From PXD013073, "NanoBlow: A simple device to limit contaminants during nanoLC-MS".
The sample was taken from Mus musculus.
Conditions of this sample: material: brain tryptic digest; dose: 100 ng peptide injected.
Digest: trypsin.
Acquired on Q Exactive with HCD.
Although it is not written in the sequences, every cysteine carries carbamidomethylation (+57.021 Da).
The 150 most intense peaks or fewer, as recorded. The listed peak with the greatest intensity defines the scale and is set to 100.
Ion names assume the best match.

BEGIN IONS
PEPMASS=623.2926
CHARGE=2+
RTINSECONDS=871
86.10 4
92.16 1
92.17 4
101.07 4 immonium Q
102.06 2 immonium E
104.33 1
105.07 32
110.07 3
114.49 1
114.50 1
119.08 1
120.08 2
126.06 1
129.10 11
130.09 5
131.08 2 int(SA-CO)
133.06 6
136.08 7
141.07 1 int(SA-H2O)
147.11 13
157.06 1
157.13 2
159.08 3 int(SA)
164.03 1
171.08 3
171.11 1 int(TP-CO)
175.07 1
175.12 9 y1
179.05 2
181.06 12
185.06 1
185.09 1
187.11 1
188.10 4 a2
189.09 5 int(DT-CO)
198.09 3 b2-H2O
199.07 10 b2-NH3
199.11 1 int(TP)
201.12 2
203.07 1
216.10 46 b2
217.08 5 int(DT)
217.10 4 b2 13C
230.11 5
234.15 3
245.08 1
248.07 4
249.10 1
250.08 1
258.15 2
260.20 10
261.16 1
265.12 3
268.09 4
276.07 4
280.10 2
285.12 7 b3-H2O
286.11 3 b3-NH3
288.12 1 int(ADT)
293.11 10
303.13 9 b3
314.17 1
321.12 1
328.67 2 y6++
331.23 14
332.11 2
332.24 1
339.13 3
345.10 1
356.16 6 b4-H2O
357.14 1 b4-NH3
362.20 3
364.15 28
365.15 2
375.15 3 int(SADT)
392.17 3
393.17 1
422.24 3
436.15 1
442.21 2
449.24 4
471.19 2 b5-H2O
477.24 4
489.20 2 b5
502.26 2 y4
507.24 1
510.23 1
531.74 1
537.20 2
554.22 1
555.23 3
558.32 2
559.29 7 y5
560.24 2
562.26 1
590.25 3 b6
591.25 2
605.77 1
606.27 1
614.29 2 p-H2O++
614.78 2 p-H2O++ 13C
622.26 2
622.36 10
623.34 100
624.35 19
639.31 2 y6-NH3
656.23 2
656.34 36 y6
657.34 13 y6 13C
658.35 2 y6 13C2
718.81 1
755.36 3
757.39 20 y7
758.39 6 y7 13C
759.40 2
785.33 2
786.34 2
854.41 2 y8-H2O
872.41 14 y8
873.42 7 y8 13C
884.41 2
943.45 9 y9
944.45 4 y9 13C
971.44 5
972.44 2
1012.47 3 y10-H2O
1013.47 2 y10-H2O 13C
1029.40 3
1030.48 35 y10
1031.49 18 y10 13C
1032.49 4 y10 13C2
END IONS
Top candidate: SQSADTPGPTER
Confidence in the match: very high, 99%
PTMs: none
Molecular formula: C49H80N16O22
Calculated mass: 1244.5633 Da
From protein: Homer protein homolog 3 (Homer3, Q99JP6)
Protein's organism: Mus musculus
Order not fixed by the main ion series: S1-Q2, P9-E11